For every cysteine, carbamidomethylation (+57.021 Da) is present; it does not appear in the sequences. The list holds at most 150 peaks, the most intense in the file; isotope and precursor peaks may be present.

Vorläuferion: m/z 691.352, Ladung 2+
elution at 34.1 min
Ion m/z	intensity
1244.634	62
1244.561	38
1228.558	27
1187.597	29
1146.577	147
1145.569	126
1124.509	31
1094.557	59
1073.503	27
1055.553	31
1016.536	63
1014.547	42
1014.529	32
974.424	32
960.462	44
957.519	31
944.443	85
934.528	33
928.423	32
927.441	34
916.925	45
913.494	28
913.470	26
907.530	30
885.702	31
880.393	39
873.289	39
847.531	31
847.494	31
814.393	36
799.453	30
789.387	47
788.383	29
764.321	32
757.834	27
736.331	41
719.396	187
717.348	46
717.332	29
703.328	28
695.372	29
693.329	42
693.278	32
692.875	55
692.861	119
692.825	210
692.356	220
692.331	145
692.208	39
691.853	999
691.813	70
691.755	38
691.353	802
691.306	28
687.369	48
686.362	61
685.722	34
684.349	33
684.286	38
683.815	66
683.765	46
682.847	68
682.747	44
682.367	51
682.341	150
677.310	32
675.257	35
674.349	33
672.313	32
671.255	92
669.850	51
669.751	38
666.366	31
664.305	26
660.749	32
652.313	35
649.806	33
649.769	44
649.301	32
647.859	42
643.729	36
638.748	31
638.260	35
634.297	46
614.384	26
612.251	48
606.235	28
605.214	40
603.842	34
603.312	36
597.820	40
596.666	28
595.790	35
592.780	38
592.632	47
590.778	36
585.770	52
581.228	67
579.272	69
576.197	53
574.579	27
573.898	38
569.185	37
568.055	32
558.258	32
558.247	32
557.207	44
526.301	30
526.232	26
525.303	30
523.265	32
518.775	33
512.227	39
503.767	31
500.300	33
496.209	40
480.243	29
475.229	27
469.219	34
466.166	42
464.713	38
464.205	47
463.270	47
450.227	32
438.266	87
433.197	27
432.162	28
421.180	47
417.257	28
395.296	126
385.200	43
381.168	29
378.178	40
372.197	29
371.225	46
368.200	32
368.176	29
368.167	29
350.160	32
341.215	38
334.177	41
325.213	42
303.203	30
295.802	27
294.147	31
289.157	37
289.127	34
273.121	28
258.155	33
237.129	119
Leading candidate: TSVSCKPPSPPPK - 0.40
Observed mass: 1380.689 Da
Identified fragments: y3 at 341.22, y4 at 438.27, y5 at 525.30, y7 at 719.40, y8 at 847.49, y10 at 1094.56, b9 at 944.44, b9-NH3^2 at 464.21, p-H2O^2 at 682.34, p^2 at 691.35, p-H2O^2 M+1 at 682.85, p^2 M+1 at 691.85, p^2 M+2 at 692.36, p^2 M+3 at 692.86

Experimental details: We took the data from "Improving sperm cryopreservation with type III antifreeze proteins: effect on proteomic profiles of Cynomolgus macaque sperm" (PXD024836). Recorded for this sample: organism: Macaca fascicularis; material: sperm. Digestion: trypsin. The mass spectrometer used for acquisition was timsTOF Pro.